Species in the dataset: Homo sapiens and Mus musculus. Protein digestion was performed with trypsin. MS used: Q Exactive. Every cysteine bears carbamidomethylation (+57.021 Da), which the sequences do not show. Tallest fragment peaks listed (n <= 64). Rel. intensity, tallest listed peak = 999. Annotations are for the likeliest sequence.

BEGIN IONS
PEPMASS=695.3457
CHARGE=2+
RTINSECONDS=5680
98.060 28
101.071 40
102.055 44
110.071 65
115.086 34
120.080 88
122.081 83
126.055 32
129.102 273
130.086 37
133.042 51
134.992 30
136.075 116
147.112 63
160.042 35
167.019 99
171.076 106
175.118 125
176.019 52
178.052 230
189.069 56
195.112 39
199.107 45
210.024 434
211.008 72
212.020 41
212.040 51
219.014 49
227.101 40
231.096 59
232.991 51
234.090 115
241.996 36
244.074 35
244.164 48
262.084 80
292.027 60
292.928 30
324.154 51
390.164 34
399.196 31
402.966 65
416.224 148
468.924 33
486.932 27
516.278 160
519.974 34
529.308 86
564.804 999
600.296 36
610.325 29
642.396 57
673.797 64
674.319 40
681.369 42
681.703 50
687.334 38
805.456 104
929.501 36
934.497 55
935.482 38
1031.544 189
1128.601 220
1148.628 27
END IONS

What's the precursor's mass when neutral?
It comes to 1388.677 Da, via (m/z − 1.00728) × 2.

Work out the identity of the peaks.
  102.06 Imm-E
  133.04 a1+
  136.08 Imm-Y
  175.12 y1+
  195.11 int. PP
  199.11 int. TP
  227.10 int. PE
  234.09 a2+
  244.07 b2-H2O+
  262.08 b2+
  324.15 int. PPE
  390.16 int. PEY
  399.20 y4-NH3+
  416.22 y4+
  516.28 y9++
  529.31 y5+
  564.80 y10++
  642.40 y6+
  805.46 y7+
  934.50 y8+
  1031.54 y9+
  1128.60 y10+

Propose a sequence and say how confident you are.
{"CTPPEYILPGSR": "firm, 99%"}

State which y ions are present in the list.
y1, y4, y5, y6, y7, y8, y9 and y10.

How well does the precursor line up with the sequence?
Theoretical m/z = 695.3452, thus error = +0.7 ppm.